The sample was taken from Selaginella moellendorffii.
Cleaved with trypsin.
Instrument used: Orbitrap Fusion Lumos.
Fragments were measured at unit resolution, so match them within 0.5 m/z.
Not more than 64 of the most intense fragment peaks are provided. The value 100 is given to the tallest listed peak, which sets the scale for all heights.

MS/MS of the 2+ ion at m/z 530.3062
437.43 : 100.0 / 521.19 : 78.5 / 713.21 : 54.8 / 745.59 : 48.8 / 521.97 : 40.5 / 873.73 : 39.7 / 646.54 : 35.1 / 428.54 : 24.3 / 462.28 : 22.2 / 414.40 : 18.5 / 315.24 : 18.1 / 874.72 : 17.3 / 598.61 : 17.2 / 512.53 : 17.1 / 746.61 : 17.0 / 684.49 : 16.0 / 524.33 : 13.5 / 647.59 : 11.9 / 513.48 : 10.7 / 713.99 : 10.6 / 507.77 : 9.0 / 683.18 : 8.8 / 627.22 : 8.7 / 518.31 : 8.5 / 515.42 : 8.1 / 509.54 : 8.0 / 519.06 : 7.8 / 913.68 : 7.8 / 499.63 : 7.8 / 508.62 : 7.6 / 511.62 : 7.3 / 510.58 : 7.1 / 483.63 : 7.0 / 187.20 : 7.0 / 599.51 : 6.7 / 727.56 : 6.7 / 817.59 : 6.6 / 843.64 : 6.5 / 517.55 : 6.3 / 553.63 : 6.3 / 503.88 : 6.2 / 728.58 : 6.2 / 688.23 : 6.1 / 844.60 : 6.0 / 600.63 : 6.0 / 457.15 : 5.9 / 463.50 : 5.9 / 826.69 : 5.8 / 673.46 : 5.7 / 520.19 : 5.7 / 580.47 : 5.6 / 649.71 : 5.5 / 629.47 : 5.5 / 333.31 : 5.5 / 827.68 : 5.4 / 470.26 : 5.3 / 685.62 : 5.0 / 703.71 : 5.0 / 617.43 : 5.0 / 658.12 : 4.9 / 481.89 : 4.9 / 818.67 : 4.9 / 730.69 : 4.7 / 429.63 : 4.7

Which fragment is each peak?
- 333.31: y3
- 462.28: y4
- 646.54: y6
- 745.59: y7
- 873.73: y8
- 437.43: y8^2
- 187.20: b2
- 315.24: b3
- 414.40: b4
- 598.61: b6
- 826.69: b8
- 913.68: b9
- 515.42: y5-18
- 629.47: y6-17
- 428.54: y8-18^2
- 509.54: b5-18
- 580.47: b6-18
- 521.19: parent-18^2
- 599.51: b6 13C
- 647.59: y6 13C
- 746.61: y7 13C
- 874.72: y8 13C

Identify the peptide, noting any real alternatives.
SVQVIAEVSK (confident)

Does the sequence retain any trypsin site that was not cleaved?
No site was missed.

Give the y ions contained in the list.
y3, y4, y6, y7 and y8.